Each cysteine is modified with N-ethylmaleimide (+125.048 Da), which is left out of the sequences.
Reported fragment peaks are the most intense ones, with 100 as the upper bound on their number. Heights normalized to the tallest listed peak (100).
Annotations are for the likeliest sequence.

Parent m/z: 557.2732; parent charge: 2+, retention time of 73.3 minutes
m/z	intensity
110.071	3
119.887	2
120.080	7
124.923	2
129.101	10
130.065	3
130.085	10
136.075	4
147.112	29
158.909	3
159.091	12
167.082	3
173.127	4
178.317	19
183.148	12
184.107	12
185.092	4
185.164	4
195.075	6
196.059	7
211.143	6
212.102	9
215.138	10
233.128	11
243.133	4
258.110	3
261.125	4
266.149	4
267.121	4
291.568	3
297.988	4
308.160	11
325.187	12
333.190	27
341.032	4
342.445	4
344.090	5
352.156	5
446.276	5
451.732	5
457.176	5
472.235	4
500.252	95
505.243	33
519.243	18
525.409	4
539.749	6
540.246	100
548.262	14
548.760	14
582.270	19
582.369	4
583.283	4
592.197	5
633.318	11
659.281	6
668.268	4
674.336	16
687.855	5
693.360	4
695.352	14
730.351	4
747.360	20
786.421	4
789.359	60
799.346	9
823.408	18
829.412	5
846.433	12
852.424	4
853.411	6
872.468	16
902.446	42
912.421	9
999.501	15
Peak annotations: 147.112: y1+ +K | 333.190: y2+ +W | 446.276: y3+ +L | 674.336: y4+ +C | 789.359: y5+ +D | 902.446: y6+ +I | 451.732: y6++ | 999.501: y7+ +P | 500.252: y7++ | 212.102: b2+ +NP | 325.187: b3+ +I | 668.268: b5+ +DC | 129.101: y1-H2O+ | 130.085: y1-NH3+ | 195.075: b2-NH3+ | 308.160: b3-NH3+ | 184.107: a2+ | 548.262: precursor-H2O++ | 548.760: precursor-NH3++ | 183.148: internal PI-CO | 211.143: internal PI | 344.090: internal DC | 457.176: internal IDC | 159.091: immonium W
Candidates, best first:
  NPIDCLWK: almost certain
Modifications: only the fixed ones; Molecular formula: C51H76N12O14S; Theoretical neutral mass: 1112.5325 Da; Mass error: -0.6 ppm; Backbone bonds with an ion: 7 of 7; Observed mass: 1112.532 Da; Order not fixed by the main ion series: none

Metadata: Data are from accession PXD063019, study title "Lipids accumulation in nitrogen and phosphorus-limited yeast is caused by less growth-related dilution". Species listed for the study: Yarrowia lipolytica and Rhodotorula toruloides. Experimental condition: strain: IFO0880; material: cells; method: label-free data-dependent acquisition, Orbitrap Fusion Lumos. Peptides were produced with trypsin as the protease. Fragmentation used: HCD.